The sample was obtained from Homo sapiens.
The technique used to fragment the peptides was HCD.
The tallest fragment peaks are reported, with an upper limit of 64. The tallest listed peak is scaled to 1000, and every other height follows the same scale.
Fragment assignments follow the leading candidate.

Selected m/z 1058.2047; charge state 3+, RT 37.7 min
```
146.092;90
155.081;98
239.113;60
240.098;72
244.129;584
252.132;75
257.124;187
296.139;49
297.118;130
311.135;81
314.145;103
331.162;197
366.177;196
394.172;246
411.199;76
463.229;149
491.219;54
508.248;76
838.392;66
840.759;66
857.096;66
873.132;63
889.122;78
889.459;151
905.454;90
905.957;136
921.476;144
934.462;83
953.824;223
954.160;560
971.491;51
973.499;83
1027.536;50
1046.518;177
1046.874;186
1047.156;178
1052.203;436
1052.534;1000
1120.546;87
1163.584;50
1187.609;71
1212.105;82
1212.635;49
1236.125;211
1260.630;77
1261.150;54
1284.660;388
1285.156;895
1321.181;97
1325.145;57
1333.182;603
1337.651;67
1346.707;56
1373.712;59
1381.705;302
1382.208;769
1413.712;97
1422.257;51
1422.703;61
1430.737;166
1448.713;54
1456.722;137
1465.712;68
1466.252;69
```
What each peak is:
| m/z | ion |
|---|---|
| 244.129 | y2 +PQ |
| 331.162 | y3 +S |
| 838.392 | y8 |
| 1120.546 | y11 +PQG |
| 905.454 | y18++ |
| 1046.518 | y21++ +PQG |
| 1187.609 | y24++ +PGK |
| 1236.125 | y25++ +P |
| 1284.660 | y26++ +P |
| 1333.182 | y27++ +P |
| 1381.705 | y28++ +P |
| 953.824 | y29+++ +P |
| 257.124 | b2 +QQ |
| 314.145 | b3 +G |
| 411.199 | b4 +P |
| 508.248 | b5 +P |
| 239.113 | b2-H2O |
| 240.098 | b2-NH3 |
| 296.139 | b3-H2O |
| 297.118 | b3-NH3 |
| 394.172 | b4-NH3 |
| 491.219 | b5-NH3 |
| 1456.722 | b30-NH3++ |
| 1052.203 | precursor-H2O+++ |
| 1052.534 | precursor-NH3+++ |
| 155.081 | internal-GP |
| 252.132 | internal-GPP |
| 905.957 | y18++ 13C |
| 954.160 | y29+++ 13C |
| 1285.156 | y26++ 13C |
| 1382.208 | y28++ 13C |
Candidate: QQGPPPPPPGKPQGPPPQGGRPQGPPQGQSPQ (confidence 90%)
Theoretical neutral mass: 3171.5962 Da
Bonds covered: 13 of 31
Species: Homo sapiens
Residues the ladder does not order: P9-K11, P12-G14, P15-R21, P22-G24, P25-Q29, P31-Q32